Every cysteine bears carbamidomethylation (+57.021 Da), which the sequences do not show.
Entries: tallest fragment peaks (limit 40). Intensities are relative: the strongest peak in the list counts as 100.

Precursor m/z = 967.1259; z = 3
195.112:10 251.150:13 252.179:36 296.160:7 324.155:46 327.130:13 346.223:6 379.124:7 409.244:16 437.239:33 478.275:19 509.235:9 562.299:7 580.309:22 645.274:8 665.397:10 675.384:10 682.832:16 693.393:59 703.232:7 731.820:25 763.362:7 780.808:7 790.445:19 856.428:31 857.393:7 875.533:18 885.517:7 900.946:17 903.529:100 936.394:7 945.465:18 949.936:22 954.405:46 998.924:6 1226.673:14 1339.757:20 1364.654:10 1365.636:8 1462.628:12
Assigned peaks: none made
Best hit: no reliable match

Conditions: The sample analysed here came from Homo sapiens. Spectra from Orbitrap Fusion.